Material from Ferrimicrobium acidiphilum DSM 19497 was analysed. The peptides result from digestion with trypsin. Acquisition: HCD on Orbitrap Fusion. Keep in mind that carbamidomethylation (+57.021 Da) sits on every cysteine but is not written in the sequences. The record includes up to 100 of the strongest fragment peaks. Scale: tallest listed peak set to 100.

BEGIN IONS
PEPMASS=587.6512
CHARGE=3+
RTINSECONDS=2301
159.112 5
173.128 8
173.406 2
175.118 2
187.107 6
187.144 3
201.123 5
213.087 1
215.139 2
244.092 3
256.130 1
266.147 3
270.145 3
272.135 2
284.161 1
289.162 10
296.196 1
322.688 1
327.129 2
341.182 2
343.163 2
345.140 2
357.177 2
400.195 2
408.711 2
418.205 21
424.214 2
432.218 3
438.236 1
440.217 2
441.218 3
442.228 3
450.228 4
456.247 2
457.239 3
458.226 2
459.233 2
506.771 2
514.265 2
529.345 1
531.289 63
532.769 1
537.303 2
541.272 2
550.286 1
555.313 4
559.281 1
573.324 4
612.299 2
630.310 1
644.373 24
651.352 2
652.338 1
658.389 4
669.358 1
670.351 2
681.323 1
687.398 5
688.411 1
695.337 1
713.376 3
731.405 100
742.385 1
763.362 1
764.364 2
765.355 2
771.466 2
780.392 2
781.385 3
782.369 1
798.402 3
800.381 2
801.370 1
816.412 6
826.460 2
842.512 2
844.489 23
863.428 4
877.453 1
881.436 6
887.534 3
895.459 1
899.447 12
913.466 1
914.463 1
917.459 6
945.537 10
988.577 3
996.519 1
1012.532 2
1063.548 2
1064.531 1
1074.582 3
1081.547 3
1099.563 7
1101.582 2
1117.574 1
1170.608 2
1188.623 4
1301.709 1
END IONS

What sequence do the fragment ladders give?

Since the precursor at m/z 587.6512 has charge 3+, its neutral mass is 1759.932 Da.

In the y series, reading runs from the C-terminus and begins at water plus a proton (19.018):
y1 175.118: +156.100 = R
y2 289.162: +114.044 = N
y3 418.205: +129.043 = tentatively E
y4 531.289: +113.084 = L/I
y5 644.373: +113.084 = L/I
y6 731.405: +87.032 = S
y7 844.489: +113.084 = L/I
y8 945.537: +101.048 = T
y9 1074.582: +129.045 = E
y10 1188.623: +114.041 = N
y11 1301.709: +113.086 = L/I
Last y -> MH+ (whole peptide): 459.23 = a gap, not read here

b series, reading in from the N-terminus, initial value a proton (1.007):
b2 187.107: +186.100 = a gap that could be S + V
b? 573.324: +386.217 = a gap, not read here
b? 816.412: +243.088 = a gap that could be D + Q, or E + N, or G + W
b? 917.459: +101.047 = T
b? 1117.574: +200.115 = a gap that could be L/I + S, or T + V

The complement of y 1301.709 lies 273.13 from b 187.107: a gap that could be C(+57.02) + L/I, or S + W

These singly charged ions give only part of the sequence: <gap 186.100><gap 273.13>LNETLSLL<gap 129.043>NR. Each L may be isoleucine.

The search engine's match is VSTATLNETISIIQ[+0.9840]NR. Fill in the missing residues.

VS accounts for the 186.100 gap (calc. 186.100).
TAT accounts for the 273.13 gap (calc. 273.132).
Q[+0.9840] accounts for the 129.043 gap (calc. 129.043).
The whole peptide comes to 1759.932 Da, against 1759.932 measured.

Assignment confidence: confident
Ion assignments:
- a2, 159.112
- int(IS-CO), 173.128
- y1, 175.118
- b2, 187.107
- int(TL-CO), 187.144
- int(IS), 201.123
- int(TL), 215.139
- int(NE), 244.092
- y4(2+), 266.147
- b3-H2O, 270.145
- y2-NH3, 272.135
- y2, 289.162
- y5(2+), 322.688
- int(NET-H2O), 327.129
- b4-H2O, 341.182
- int(NET), 345.140
- int(LNE), 357.177
- y3-H2O, 400.195
- y3, 418.205
- b5-H2O, 442.228
- int(TLNE), 458.226
- y4-NH3, 514.265
- y4, 531.289
- b6-H2O, 555.313
- b6, 573.324
- y5, 644.373
- y11(2+), 651.352
- b7-H2O, 669.358
- y6, 731.405
- b8-H2O, 798.402
- b8, 816.412
- y7, 844.489
- b9-H2O, 899.447
- b9, 917.459
- y8, 945.537
- b10-H2O, 1012.532
- y9, 1074.582
- b11-H2O, 1099.563
- b11, 1117.574
- y10-H2O, 1170.608
- y10, 1188.623
- y11, 1301.709